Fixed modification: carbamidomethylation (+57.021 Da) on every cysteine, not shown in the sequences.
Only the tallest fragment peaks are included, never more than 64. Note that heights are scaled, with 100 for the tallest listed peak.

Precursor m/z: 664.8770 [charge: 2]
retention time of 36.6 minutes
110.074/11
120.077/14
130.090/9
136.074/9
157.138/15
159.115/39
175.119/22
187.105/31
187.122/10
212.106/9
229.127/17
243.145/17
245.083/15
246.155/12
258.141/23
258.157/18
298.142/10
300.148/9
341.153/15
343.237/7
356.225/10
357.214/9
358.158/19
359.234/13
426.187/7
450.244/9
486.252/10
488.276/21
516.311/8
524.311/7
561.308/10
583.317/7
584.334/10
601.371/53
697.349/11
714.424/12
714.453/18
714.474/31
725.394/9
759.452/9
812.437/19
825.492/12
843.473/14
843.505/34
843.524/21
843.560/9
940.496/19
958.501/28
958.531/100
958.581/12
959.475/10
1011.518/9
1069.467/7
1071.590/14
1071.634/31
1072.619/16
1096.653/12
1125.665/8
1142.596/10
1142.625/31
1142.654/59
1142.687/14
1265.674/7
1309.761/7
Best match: SVALDEIIEIAR
Reliability: firm, 99%
Mods: none | Calculated monoisotopic mass: 1327.7347 Da | Precursor mass error: +3.5 ppm | Intensity explained: 48% | Bond coverage: 10 of 11 | Neutral mass: 1327.739 Da
Peak assignments:
159.115 a2
175.119 y1
187.105 b2
229.127 y2-NH3
246.155 y2
258.141 b3
358.158 internal LDE
359.234 y3
486.252 b5
488.276 y4
584.334 y5-NH3
601.371 y5
714.453 y6
825.492 y7-H2O
843.505 y7
940.496 y8-H2O
958.531 y8
1071.590 y9
1142.654 y10

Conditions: Proteins were digested with trypsin.